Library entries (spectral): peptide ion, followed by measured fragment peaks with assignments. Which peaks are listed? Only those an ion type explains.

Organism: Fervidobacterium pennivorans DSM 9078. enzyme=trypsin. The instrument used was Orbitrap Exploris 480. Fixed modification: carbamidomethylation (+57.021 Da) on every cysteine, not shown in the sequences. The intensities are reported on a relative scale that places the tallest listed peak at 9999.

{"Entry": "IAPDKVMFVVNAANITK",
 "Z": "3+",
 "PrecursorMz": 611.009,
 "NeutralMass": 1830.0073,
 "mz": [120.081, 129.102, 147.112, 157.133, 185.128, 248.161, 313.187, 341.181, 440.251, 475.288, 546.323, 571.291, 617.363, 714.376, 718.359, 731.403, 830.468, 902.480, 929.539, 1001.544, 1076.602, 1207.646, 1306.716],
 "ab": [6855, 9853, 1683, 9999, 6459, 2507, 2059, 3110, 3340, 2098, 2203, 1886, 3244, 1352, 3757, 7646, 6825, 1749, 2015, 1196, 2510, 3220, 1035],
 "label": ["imm. F", "y1-H2O", "y1", "a2", "b2", "y2", "internal VVN", "internal PDK", "internal PDKV", "y4", "y5", "internal PDKVM", "y6", "y7-NH3", "internal PDKVMF", "y7", "y8", "b8", "y9", "b9", "y10", "y11", "y12"]}
Confidence in the match: 0.99

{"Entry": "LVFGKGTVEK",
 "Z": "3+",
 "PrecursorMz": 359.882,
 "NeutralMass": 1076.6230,
 "mz": [120.081, 129.102, 130.086, 147.113, 185.165, 213.159, 258.145, 276.155, 304.167, 322.681, 331.199, 433.243, 533.293, 661.390, 718.410, 865.481],
 "ab": [9999, 8196, 3429, 5976, 6464, 955, 904, 837, 473, 547, 644, 3411, 2203, 620, 3153, 691],
 "label": ["imm. F", "y1-H2O", "y1-NH3", "y1", "a2", "b2", "y2-H2O", "y2", "internal VFG", "y6-NH3 2+", "y6 2+", "y8 2+", "y5", "y6", "y7", "y8"]}
Confidence in the match: 0.99

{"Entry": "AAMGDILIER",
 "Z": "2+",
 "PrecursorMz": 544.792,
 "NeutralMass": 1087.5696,
 "mz": [143.081, 158.093, 175.090, 175.119, 189.068, 199.181, 203.085, 227.175, 243.133, 274.122, 286.138, 287.136, 304.096, 304.161, 399.225, 400.219, 417.180, 417.245, 446.168, 530.331, 643.414, 758.441, 798.438, 815.461, 946.501, 1017.543],
 "ab": [2235, 200, 897, 2007, 384, 394, 432, 738, 206, 228, 298, 354, 1741, 799, 423, 320, 253, 1546, 230, 2881, 3676, 2204, 192, 9999, 4084, 342],
 "label": ["b2", "y1-NH3", "internal AM-CO", "y1", "internal MG", "internal IL-CO", "internal AM", "internal IL", "internal IE", "b3", "internal GDI", "y2-NH3", "internal MGD", "y2", "y7-H2O 2+", "y3-NH3", "internal MGDI", "y3", "b5", "y4", "y5", "y6", "y7-NH3", "y7", "y8", "y9"]}
Confidence in the match: 0.99

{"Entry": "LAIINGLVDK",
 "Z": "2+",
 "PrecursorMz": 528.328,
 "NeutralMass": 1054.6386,
 "mz": [129.103, 130.087, 147.113, 157.134, 185.129, 262.140, 285.157, 298.214, 361.209, 384.225, 398.241, 531.315, 628.336, 645.358, 758.443, 871.527, 942.565],
 "ab": [3220, 1059, 2198, 9999, 8388, 1167, 1864, 1265, 1276, 676, 853, 1244, 559, 4155, 7968, 2915, 1836],
 "label": ["y1-H2O", "y1-NH3", "y1", "a2", "b2", "y2", "internal ING", "b3", "y3", "internal NGLV", "internal IING", "y5", "y6-NH3", "y6", "y7", "y8", "y9"]}
Confidence in the match: 0.99